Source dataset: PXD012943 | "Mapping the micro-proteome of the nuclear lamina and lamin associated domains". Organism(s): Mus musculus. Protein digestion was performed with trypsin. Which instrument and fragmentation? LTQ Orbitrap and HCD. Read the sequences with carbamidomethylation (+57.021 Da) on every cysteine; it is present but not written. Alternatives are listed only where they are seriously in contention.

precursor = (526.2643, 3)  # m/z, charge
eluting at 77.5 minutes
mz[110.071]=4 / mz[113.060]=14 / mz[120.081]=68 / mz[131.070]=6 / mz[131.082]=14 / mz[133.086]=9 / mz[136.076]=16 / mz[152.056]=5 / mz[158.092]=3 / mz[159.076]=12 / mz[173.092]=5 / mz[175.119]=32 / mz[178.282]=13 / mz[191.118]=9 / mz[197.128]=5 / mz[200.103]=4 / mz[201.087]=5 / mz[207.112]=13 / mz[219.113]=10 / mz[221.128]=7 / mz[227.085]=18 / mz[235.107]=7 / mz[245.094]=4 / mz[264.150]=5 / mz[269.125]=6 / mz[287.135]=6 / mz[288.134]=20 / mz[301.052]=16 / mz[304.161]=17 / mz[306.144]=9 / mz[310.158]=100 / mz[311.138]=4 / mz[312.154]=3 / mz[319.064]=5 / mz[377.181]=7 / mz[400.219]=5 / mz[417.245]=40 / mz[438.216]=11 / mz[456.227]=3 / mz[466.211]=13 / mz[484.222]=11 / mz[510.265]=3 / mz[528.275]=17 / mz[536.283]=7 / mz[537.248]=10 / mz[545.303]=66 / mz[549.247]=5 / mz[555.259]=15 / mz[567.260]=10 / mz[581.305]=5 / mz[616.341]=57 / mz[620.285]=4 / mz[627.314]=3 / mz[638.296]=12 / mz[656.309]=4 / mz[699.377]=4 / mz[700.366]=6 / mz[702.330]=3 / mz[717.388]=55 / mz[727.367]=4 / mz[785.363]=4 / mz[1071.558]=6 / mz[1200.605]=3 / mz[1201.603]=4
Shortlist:
  ASFAEK[Biotin]TAQLER	90%
Chemical formula: C68H109N19O22S; Calculated monoisotopic mass: 1575.7715 Da; Matched intensity: 68%; Backbone bonds with an ion: 10 of 11; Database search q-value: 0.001; Residues whose order the peaks leave open: A1-S2
Identified fragments: 120.081 immonium F, 131.082 a2, 158.092 y1-NH3, 159.076 b2, 173.092 int(TA), 175.119 y1, 191.118 int(FA-CO), 200.103 int(AQ), 201.087 int(AE), 207.112 int(SF-CO), 219.113 int(FA), 235.107 int(SF), 264.150 y4-H2O 2+, 287.135 y2-NH3, 288.134 b3-H2O, 304.161 y2, 306.144 b3, 377.181 b4, 400.219 y3-NH3, 417.245 y3, 438.216 int(K[Biotin]T-H2O), 456.227 int(K[Biotin]T), 466.211 int(EK[Biotin]-H2O), 484.222 int(EK[Biotin]), 528.275 y4-NH3, 536.283 y7 2+, 537.248 int(AEK[Biotin]-H2O), 545.303 y4, 555.259 int(AEK[Biotin]), 616.341 y5, 627.314 y9-H2O 2+, 656.309 int(AEK[Biotin]T), 699.377 y6-H2O, 700.366 y6-NH3, 702.330 int(FAEK[Biotin]), 717.388 y6, 1071.558 y7, 1200.605 y8, 1201.603 y8 isotope